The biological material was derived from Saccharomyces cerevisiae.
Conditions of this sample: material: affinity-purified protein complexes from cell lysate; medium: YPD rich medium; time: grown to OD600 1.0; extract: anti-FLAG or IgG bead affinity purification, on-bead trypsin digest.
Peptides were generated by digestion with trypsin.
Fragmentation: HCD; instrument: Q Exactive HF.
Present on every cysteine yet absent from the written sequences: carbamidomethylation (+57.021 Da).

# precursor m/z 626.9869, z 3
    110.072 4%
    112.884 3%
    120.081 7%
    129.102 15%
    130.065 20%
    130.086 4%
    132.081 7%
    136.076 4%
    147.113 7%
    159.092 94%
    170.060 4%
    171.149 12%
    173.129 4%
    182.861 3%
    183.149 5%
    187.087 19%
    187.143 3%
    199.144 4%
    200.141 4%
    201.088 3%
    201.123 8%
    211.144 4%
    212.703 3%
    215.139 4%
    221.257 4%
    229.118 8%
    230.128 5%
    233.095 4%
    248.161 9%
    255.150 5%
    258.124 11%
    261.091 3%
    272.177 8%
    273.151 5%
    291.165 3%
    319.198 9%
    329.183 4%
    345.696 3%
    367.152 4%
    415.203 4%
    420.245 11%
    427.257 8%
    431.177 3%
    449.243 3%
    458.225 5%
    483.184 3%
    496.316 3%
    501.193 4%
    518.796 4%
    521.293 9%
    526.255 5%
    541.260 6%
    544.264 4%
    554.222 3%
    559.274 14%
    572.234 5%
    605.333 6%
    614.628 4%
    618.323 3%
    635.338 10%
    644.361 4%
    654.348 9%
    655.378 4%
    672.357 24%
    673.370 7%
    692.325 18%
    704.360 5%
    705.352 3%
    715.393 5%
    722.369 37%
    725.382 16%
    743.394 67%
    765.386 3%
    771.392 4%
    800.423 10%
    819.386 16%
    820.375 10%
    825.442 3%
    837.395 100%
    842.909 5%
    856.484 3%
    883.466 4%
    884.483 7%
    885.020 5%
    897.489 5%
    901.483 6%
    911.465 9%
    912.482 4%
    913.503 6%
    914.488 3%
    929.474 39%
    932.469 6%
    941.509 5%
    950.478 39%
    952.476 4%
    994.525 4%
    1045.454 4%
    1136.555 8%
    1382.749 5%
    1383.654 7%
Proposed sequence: KAEETIAWLDSNTTATK (confidence 0.99)
PTMs: none | Molecular formula: C81H131N21O30 | Theoretical neutral mass: 1877.9371 Da | Mass error: +1.0 ppm | Bond coverage: 15 of 16 | Protein match: Heat shock protein SSA2 (SSA2, P10592) | Residues: 568-584
Annotation:
129.10  y1-H2O
130.09  y1-NH3
147.11  y1
159.09  W immonium
187.14  int(TI-CO)
200.14  b2
201.09  int(AE)
201.12  int(LD-CO)
215.14  int(TI)
229.12  int(LD)
230.13  int(AW-CO)
248.16  y2
258.12  int(AW)
319.20  y3
329.18  b3
420.25  y4
431.18  int(AEET)
458.23  b4
521.29  y5
541.26  b5-H2O
559.27  b5
635.34  y6
644.36  a6
654.35  b6-H2O
672.36  b6
704.36  y7-H2O
722.37  y7
725.38  b7-H2O
743.39  b7
819.39  y8-H2O
820.38  y8-NH3
837.40  y8
901.48  a8
911.47  b8-H2O
929.47  b8
932.47  y9-H2O
950.48  y9
1136.56  y10